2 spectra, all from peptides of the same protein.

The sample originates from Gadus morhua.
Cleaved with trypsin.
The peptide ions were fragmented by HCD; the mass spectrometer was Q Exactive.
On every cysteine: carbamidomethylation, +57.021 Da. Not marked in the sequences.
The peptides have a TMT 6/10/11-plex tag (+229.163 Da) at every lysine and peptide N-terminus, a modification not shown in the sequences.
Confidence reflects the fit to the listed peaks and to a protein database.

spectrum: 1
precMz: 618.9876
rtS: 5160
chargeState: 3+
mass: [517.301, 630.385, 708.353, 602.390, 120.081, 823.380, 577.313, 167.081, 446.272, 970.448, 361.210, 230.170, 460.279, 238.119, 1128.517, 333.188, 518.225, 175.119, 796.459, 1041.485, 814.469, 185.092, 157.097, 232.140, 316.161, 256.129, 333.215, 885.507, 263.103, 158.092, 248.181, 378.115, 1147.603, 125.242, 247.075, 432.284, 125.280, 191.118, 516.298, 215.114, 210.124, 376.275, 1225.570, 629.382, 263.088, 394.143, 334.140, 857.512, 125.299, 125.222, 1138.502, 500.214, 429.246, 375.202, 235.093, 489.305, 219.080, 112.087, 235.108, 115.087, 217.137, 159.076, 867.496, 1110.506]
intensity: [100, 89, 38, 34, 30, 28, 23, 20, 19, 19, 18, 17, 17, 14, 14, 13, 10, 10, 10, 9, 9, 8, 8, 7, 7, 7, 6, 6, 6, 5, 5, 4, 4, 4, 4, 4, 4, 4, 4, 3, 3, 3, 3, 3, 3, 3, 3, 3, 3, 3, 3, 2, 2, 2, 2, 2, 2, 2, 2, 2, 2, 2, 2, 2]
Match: MVGIPSAFDMMLTGR
Match confidence: almost certain
Peak labels: y1 +R at 175.119 | y2 +G at 232.140 | y3 +T at 333.188 | y4 +L at 446.272 | y5 +M at 577.313 | y6 +M at 708.353 | y7 +D at 823.380 | y8 +F at 970.448 | y9 +A at 1041.485 | y10 +S at 1128.517 | y11 +P at 1225.570 | b1 +M at 361.210 | b2 +V at 460.279 | b3 +G at 517.301 | b4 +I at 630.385 | b6 +PS at 814.469 | b7 +A at 885.507 | b9 +FD at 1147.603 | y1-17 at 158.092 | y2-17 at 215.114 | y3-17 at 316.161 | y4-17 at 429.246 | y10-18 at 1110.506 | b6-18 at 796.459 | b7-18 at 867.496 | a1 at 333.215 | a2 at 432.284 | a3 at 489.305 | a4 at 602.390 | a7 at 857.512 | internal VG at 157.097 | internal SA at 159.076 | internal PS-18 at 167.081 | internal PS at 185.092 | internal DM-28 at 219.080 | internal MM-28 at 235.093 | internal FD-28 at 235.108 | internal PSA-18 at 238.119 | internal DM at 247.075 | internal PSA at 256.129 | internal MM at 263.088 | internal FD at 263.103 | internal AFD at 334.140 | internal DMM at 378.115 | internal FDM at 394.143 | internal PSAFD at 518.225 | R-17 immonium at 112.087 | F immonium at 120.081 | cleaved tag at 230.170

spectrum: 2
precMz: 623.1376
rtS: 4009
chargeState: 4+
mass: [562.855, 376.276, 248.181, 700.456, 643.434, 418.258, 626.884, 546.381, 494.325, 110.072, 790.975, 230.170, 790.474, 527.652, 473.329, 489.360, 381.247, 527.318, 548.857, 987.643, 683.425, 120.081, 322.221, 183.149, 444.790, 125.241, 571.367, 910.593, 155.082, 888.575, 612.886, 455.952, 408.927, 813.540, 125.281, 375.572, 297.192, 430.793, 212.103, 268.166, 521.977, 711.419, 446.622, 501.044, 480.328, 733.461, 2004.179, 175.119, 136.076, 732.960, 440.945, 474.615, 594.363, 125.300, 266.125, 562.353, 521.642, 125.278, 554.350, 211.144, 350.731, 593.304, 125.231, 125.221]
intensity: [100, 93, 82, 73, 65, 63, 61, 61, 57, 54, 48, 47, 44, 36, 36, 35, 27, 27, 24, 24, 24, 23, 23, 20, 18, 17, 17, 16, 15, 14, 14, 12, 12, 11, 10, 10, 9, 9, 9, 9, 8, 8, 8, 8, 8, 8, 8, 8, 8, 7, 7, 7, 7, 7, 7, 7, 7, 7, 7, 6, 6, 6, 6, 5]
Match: KMGLVHQLVDPLGPGLK
Match confidence: almost certain
Peak labels: y1 +K at 376.276 | y2 +L at 489.360 | y3 +G at 546.381 | y4 +P at 643.434 | y4^2 at 322.221 | y5 +G at 700.456 | y5^2 at 350.731 | y6 +L at 813.540 | y7 +P at 910.593 | b4 at 888.575 | b4^2 at 444.790 | b5 +V at 987.643 | b5^2 at 494.325 | b6^2 +H at 562.855 | b6^3 at 375.572 | b7^2 +Q at 626.884 | b7^3 at 418.258 | b8^2 +L at 683.425 | b8^3 at 455.952 | b9^2 +V at 732.960 | b10^2 +D at 790.474 | b10^3 at 527.318 | internal GP at 155.082 | internal PL-28 at 183.149 | internal PL at 211.144 | internal GPG at 212.103 | internal HQ at 266.125 | internal PLG at 268.166 | H immonium at 110.072 | cleaved tag at 230.170 | b10^3 isotope at 527.652 | b9^2 isotope at 733.461 | b10^2 isotope at 790.975

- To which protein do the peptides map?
  enoyl-CoA hydratase (hadhab, A0A8C5A7Y3).

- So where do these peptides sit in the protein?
  MVGIPSAFDMMLTGR (191-205), KMGLVHQLVDPLGPGLK (214-230).

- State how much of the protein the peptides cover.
  Residues covered: 32; residues in the protein: 763; coverage: 4%.